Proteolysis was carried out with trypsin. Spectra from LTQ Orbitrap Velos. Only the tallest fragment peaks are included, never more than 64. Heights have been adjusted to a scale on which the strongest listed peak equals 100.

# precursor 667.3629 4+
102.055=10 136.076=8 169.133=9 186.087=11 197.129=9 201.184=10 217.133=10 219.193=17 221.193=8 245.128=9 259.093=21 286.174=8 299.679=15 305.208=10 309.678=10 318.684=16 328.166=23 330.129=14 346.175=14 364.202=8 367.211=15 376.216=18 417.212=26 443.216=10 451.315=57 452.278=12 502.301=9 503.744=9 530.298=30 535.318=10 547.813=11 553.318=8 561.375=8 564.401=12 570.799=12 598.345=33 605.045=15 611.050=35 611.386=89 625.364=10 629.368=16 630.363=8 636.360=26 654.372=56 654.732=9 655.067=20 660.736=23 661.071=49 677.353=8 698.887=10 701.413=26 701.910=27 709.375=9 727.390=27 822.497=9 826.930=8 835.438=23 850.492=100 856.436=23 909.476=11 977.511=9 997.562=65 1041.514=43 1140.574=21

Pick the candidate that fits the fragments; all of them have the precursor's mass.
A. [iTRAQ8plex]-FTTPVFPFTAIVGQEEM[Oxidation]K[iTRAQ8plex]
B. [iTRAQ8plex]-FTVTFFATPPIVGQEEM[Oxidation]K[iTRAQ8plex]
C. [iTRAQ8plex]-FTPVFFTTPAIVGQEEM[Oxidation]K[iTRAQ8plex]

It is A, [iTRAQ8plex]-FTTPVFPFTAIVGQEEM[Oxidation]K[iTRAQ8plex]. Matched b and y ions: 15 for A, 11 for B and 11 for C.

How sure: secure
What each peak is: y1 451.315; y2 598.345; y2^2+ 299.679; y3 727.390; y3^2+ 364.202; y4 856.436; y6 1041.514; y7 1140.574; y7^2+ 570.799; y12^2+ 835.438; b1 452.278; b2 553.318; b3 654.372; b5 850.492; b6 997.562; y3-18 709.375; y6-64 977.511; y12-17^2+ 826.930; b2-18 535.318; b3-18 636.360; a5 822.497; int(PV-28) 169.133; int(GQ) 186.087; int(PV) 197.129; int(FP-28) 217.133; int(FP) 245.128; int(EE) 259.093; int(TAI) 286.174; int(PFT-18) 328.166; int(PFT) 346.175; int(PFTA) 417.212; int(PFTAI) 530.298; imm(E) 102.055; cleaved tag 305.208